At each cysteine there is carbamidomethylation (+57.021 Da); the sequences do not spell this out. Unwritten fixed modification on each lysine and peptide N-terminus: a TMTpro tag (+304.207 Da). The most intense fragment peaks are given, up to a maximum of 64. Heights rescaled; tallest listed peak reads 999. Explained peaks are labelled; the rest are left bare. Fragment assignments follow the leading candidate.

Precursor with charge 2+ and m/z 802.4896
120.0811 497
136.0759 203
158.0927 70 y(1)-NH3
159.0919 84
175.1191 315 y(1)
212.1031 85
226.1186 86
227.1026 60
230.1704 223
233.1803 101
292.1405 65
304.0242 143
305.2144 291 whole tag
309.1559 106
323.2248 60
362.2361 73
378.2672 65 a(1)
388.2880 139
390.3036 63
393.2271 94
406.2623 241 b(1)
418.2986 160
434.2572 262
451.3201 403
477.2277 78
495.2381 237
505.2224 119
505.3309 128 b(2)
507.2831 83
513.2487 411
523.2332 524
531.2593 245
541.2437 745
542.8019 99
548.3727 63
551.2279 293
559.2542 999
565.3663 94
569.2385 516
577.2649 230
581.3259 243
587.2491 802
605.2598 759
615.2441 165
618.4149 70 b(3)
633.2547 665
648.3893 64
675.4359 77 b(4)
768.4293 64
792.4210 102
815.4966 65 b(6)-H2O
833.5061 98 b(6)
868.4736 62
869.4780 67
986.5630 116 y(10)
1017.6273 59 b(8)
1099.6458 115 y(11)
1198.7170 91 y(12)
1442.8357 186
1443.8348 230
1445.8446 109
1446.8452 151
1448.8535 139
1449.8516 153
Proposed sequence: TVLGASLALLGER, highly likely, 90%
Modifications: only the fixed ones
Calculated monoisotopic mass: 1602.9629 Da
Bonds covered: 7 of 12
Protein: Serum paraoxonase/lactonase 3 (Pon3, Q68FP2)
Taxon: Rattus norvegicus

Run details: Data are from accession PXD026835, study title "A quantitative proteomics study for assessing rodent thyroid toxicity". Sample: Rattus norvegicus. Sample details: strain: Wistar (RjHan:WI), male; material: liver; fraction: 2. Digestion: trypsin. Spectra were recorded on Q Exactive HF using HCD fragmentation.